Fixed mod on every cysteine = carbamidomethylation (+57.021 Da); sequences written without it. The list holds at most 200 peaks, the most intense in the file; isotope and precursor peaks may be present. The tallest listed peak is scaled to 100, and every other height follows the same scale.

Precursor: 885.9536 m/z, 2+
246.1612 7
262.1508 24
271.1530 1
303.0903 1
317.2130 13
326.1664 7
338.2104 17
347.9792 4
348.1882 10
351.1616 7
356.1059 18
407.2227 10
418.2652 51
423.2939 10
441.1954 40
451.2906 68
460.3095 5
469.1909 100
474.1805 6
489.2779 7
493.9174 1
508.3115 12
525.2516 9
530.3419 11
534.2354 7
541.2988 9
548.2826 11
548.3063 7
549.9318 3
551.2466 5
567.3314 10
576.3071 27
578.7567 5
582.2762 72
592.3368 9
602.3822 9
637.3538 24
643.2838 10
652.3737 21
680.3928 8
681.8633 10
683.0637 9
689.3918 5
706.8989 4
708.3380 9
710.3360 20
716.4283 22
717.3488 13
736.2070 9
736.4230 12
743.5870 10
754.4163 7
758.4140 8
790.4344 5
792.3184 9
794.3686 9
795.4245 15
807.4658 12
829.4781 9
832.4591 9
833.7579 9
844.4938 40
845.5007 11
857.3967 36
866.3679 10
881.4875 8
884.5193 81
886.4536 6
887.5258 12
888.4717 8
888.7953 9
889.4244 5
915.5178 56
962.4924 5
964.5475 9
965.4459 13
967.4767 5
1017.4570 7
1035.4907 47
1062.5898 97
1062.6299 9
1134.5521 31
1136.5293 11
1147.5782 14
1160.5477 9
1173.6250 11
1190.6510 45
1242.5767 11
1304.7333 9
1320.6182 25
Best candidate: [Gln->pyro-Glu]-QLLIGEVADCLSNLSR (0.99)
PTMs: cyclisation to pyroglutamate on the N-terminus | Formula: C75H127N21O26S | Error: -3.1 ppm | Share of listed intensity explained: 22% | Bond coverage: 10 of 15 | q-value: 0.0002 | Measured neutral mass: 1769.893 Da | Stretches of unproven order: Q1-L3, D9-C10, N13-L14, S15-R16
Peak assignments: 262.1508 y_2, 338.2104 b_3, 423.2939 a_4, 451.2906 b_4, 489.2779 y_4, 508.3115 b_5, 576.3071 y_5, 637.3538 b_6, 689.3918 y_6, 717.3488 y_13^2, 736.4230 b_7, 790.4344 b_8-17, 807.4658 b_8, 1035.4907 y_9, 1134.5521 y_10, 1320.6182 y_12

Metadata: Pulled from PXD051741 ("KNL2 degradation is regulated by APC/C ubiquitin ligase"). Sample origin: Arabidopsis thaliana. Sample conditions: extract: IgG bead affinity purification, in-gel tryptic digest. The proteins had been digested by trypsin. Instrument | maXis.